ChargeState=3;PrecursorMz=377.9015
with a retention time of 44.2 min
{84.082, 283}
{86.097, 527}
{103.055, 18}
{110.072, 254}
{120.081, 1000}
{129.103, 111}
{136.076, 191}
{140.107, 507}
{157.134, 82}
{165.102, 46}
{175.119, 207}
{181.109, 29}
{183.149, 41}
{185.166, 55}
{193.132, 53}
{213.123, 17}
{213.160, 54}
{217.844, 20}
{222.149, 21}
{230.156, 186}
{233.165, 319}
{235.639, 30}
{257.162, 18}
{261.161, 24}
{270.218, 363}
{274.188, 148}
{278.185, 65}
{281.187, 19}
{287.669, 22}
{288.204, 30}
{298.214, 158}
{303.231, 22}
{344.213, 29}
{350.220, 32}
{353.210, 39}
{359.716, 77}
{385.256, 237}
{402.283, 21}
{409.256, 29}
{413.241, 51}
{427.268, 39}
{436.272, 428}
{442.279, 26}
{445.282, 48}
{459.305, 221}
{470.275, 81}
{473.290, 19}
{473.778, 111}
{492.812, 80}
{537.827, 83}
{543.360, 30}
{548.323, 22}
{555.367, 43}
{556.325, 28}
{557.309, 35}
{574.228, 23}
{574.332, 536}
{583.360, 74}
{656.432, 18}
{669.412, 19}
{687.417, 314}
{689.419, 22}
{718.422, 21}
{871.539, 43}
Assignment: FIK(prop)IDGKVR
Match confidence: low
Runners-up: FLK(prop)IDGKVR - very low
Observed mass: 1130.683 Da
Identified fragments for the first candidate:
175.119	y1
274.188	y2
402.283	y3
459.305	y4
230.156	y4++
574.332	y5
287.669	y5++
687.417	y6
344.213	y6++
871.539	y7
436.272	y7++
492.812	y8++
261.161	b2
445.282	b3
257.162	y2-NH3
385.256	y3-NH3
193.132	y3-NH3++
442.279	y4-NH3
556.325	y5-H2O
557.309	y5-NH3
669.412	y6-H2O
427.268	b3-H2O
233.165	a2
270.218	internal IK(prop)-CO
298.214	internal IK(prop)
413.241	internal K(prop)ID
84.082	imm(K-NH3)
86.097	imm(L/I)
120.081	imm(F)

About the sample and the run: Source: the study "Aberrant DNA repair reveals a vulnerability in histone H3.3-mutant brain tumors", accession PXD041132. The biological material was derived from Homo sapiens. The sample: strain: U2OS; material: cells (histone gel bands from total extract). The digestion used trypsin. Acquired on Q Exactive HF with HCD.